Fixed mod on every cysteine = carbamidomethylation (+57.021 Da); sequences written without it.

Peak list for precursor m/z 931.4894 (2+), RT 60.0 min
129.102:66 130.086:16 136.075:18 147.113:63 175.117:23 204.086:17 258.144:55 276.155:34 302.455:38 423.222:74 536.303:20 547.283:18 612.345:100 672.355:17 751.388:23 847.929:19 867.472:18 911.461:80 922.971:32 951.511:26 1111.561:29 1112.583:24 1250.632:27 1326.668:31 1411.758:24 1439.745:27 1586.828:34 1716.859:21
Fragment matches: {"129.102": "y1-18", "130.086": "y1-17", "147.113": "y1", "258.144": "y2-18", "276.155": "y2", "423.222": "y3", "536.303": "y4", "547.283": "b10-18(2+)", "612.345": "b5", "751.388": "y6", "911.461": "b8", "922.971": "prec-17(2+)", "951.511": "y8", "1111.561": "b10", "1250.632": "y11", "1326.668": "b12", "1411.758": "a13", "1439.745": "b13", "1586.828": "b14"}
Shortlist: {"RVEVQPSDTVSQLFEK": 0.90}
Modified residues: none
Chemical formula: C81H132N22O28
Calculated monoisotopic mass: 1860.9581 Da
Intensity explained: 80%

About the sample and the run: Sample source (organism): Nasonia vitripennis. Digestion was done with trypsin. MS instrument: Q Exactive HF.